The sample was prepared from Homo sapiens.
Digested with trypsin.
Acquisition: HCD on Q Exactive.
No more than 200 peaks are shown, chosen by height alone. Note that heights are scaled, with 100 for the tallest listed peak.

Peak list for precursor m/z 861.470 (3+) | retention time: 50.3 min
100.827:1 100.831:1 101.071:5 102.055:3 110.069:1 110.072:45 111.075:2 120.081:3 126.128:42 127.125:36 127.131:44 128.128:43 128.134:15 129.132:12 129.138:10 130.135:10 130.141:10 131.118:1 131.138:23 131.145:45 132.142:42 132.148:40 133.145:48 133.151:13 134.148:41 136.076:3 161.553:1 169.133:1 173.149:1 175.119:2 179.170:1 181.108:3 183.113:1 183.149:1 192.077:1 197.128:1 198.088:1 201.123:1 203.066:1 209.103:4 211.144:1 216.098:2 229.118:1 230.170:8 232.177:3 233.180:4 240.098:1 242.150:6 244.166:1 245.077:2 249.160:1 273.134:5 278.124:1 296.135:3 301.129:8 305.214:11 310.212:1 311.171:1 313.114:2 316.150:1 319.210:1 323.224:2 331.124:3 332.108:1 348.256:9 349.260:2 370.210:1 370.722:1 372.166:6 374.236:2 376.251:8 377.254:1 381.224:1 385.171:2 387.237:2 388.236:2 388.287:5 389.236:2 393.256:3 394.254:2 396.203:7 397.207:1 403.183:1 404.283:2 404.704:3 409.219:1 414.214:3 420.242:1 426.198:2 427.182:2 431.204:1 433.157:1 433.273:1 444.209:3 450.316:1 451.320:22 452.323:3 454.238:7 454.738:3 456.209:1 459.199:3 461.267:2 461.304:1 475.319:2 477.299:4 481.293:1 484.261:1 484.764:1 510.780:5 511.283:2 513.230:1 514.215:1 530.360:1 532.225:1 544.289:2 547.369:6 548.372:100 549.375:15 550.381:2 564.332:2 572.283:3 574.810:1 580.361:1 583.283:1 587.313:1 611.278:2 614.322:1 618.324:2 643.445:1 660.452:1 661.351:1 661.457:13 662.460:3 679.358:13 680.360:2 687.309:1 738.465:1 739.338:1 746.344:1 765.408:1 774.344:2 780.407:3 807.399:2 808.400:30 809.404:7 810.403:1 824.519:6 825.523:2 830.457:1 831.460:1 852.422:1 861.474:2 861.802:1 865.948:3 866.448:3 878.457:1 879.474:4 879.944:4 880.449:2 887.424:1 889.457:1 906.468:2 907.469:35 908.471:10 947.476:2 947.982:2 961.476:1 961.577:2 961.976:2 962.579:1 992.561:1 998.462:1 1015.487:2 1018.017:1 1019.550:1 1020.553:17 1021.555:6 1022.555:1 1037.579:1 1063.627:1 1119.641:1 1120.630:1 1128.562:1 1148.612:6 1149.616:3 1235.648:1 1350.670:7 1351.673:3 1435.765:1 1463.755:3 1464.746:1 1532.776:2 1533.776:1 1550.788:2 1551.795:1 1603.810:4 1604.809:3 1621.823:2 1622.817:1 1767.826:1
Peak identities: imm(Q) at 101.07 | imm(E) at 102.06 | imm(H) at 110.07 | imm(H)+i at 111.08 | reporter ion at 126.13 | reporter ion at 127.13 | reporter ion at 127.13 | reporter ion at 128.13 | reporter ion at 128.13 | reporter ion at 129.13 | reporter ion at 129.14 | reporter ion at 130.14 | reporter ion at 130.14 | reporter ion at 131.14 | reporter ion at 131.15 | reporter ion at 132.14 | reporter ion at 132.15 | reporter ion at 133.15 | reporter ion at 133.15 | reporter ion at 134.15 | imm(Y) at 136.08 | int(AH-28) at 181.11 | int(LS-18) at 183.11 | int(IP-28) at 183.15 | int(QS-18) at 198.09 | int(LS) at 201.12 | int(SD) at 203.07 | int(AH) at 209.10 | int(IP) at 211.14 | int(QS) at 216.10 | int(EV) at 229.12 | int(LQ) at 242.15 | int(DE) at 245.08 | int(HY-28) at 273.13 | int(SAH-18) at 278.12 | int(SAH) at 296.14 | int(HY) at 301.13 | intact tag at 305.21 | int(QSD-18) at 313.11 | int(SDL) at 316.15 | int(QSD) at 331.12 | int(SDE) at 332.11 | a1 at 348.26 | a1+i at 349.26 | int(AHY) at 372.17 | b1 at 376.25 | b1+i at 377.25 | int(SDLS) at 403.18 | int(LSAH) at 409.22 | int(HYI) at 414.21 | int(TSDE) at 433.16 | int(LQSD) at 444.21 | y1 at 451.32 | y1+i at 452.32 | int(SAHY) at 459.20 | b2 at 477.30 | y5(2+) at 481.29 | y2-18 at 530.36 | y2 at 548.37 | y2+i at 549.38 | y2+2i at 550.38 | b3 at 564.33 | y3-18 at 643.45 | b4-18 at 661.35 | y3 at 661.46 | y3+i at 662.46 | b4 at 679.36 | b4+i at 680.36 | a5 at 780.41 | b5 at 808.40 | b5+i at 809.40 | b5+2i at 810.40 | y4 at 824.52 | y4+i at 825.52 | prec(3+) at 861.47 | prec(3+)+i at 861.80 | a6 at 879.47 | b14(2+) at 879.94 | b14(2+)+i at 880.45 | b6-18 at 889.46 | b6 at 907.47 | b6+i at 908.47 | b15(2+) at 961.48 | y5 at 961.58 | b15(2+)+i at 961.98 | y5+i at 962.58 | a7 at 992.56 | b16(2+) at 1018.02 | b7 at 1020.55 | b7+i at 1021.56 | b7+2i at 1022.56 | y7 at 1119.64 | b8 at 1148.61 | b8+i at 1149.62 | b9 at 1235.65 | b10 at 1350.67 | b10+i at 1351.67 | a11 at 1435.77 | b11 at 1463.76 | b11+i at 1464.75 | b12-18 at 1532.78 | b12-18+i at 1533.78 | b12 at 1550.79 | b12+i at 1551.80 | b13-18 at 1603.81 | b13-18+i at 1604.81 | b13 at 1621.82 | b13+i at 1622.82
Shortlist:
- (+304.21)-ATSDEVLQSDLSAHYIPK(+304.21), probability 0.99
Mods: a TMTpro tag on the N-terminus and a TMTpro tag on K18 | Formula: C102[13C]14H186N24[15N]4O37 | Theoretical neutral mass: 2581.3885 Da | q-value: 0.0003 | Taxon: Homo sapiens | Stretches of unproven order: none